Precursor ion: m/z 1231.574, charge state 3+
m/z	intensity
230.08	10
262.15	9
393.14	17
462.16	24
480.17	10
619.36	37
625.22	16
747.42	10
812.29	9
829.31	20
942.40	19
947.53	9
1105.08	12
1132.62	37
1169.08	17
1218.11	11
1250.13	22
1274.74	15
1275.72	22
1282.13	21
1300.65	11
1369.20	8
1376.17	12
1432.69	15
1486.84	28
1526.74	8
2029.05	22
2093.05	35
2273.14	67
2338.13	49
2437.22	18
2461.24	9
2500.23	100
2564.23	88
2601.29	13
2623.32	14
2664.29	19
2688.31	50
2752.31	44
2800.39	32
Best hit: NDYSYWLSTPEPM[Oxidation]PM[Oxidation]SM[Oxidation]QP[Oxidation]LKGQSIQPFISR
Probability correct: 10%
Also possible: NDYSYWLSTPEPM[Oxidation]P[Oxidation]MSM[Oxidation]QP[Oxidation]LKGQSIQPFISR (prob. 10%); NDYSYWLSTPEP[Oxidation]MPM[Oxidation]SM[Oxidation]QP[Oxidation]LKGQSIQPFISR (prob. 5%)
Peak assignments under the best match: 230.08: b2 | 262.15: y2 | 393.14: b3 | 462.16: b4-H2O | 480.17: b4 | 619.36: y5 | 625.22: b5-H2O | 747.42: y6 | 812.29: b6-NH3 | 829.31: b6 | 942.40: b7 | 947.53: y8 | 1132.62: y10 | 1169.08: y20^2+ | 1250.13: y22-CH4SO^2+ | 1282.13: y22^2+ | 1376.17: y24^2+ | 1432.69: y25^2+ | 1486.84: y13 | 2029.05: y18-CH4SO | 2093.05: y18 | 2273.14: y20-CH4SO | 2664.29: y23 | 2800.39: y25-CH4SO

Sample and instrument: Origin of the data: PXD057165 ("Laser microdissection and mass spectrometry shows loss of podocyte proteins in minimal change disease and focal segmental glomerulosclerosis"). The sample originates from Homo sapiens. FFPE kidney sections on PEN slides, deparaffinized; glomeruli laser-microdissected; proteins extracted by heating at 98°C in Tris/zwittergent, reduced with TCEP, alkylated with iodoacetamide, digested with trypsin/LysC; label-free LC-MS/MS on Q Exactive. Sample details: material: kidney glomeruli (laser-microdissected, FFPE biopsy); clinical group: primary focal segmental glomerulosclerosis. The sample was digested using trypsin. Data acquired on Q Exactive.